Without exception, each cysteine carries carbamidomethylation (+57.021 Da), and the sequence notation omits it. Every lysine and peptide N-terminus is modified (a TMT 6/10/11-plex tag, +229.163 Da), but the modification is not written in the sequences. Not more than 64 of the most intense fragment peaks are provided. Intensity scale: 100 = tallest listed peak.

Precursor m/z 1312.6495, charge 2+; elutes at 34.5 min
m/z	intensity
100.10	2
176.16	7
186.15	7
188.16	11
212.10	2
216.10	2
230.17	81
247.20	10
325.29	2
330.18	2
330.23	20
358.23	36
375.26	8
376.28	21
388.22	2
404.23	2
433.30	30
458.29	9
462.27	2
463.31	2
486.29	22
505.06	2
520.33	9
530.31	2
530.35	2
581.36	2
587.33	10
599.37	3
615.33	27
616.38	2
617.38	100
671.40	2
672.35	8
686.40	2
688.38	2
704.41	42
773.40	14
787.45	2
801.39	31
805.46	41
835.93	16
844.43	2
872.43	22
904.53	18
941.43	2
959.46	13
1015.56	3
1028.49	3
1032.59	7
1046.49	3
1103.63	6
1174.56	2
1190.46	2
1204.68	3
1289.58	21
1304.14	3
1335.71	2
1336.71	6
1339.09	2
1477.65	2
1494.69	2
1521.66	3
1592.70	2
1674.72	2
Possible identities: {"QQEGEASSQDMTAQVTSPSGK": "99%"}
Theoretical neutral mass: 2623.2801 Da | Precursor mass error: +1.6 ppm | Intensity explained: 86% | Bonds covered: 20 of 20 | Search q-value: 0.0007 | Species: Mus musculus | Measured neutral mass: 2623.284 Da | Order not fixed by the main ion series: none
Annotation:
mz,ion
216.10,SQ internal
230.17,tag ion
330.23,a1
358.23,b1
376.28,y1
433.30,y2
458.29,a2
486.29,b2
520.33,y3
587.33,a3
599.37,y4-18
615.33,b3
617.38,y4
672.35,b4
686.40,y5-18
704.41,y5
773.40,a5
787.45,y6-18
801.39,b5
805.46,y6
844.43,a6
872.43,b6
904.53,y7
959.46,b7
1015.56,y8-17
1028.49,b8-18
1032.59,y8
1046.49,b8
1103.63,y9
1174.56,b9
1204.68,y10
1289.58,b10
1304.14,precursor-17(2+)
1335.71,y11
1521.66,b12
1592.70,b13

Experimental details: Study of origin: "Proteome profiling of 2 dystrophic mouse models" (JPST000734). organism=Mus musculus. Recorded for this sample: strain: C57BL/6 background; material: tibialis anterior muscle; health: mixed: healthy and Duchenne muscular dystrophy models; time: 16 weeks of age; multiplexed genotypes: wild type, mdx, mdx52 (3 mice each); fraction: IEF fraction 21. The digesting enzyme was trypsin. Spectra were acquired by HCD fragmentation; the instrument was Q Exactive.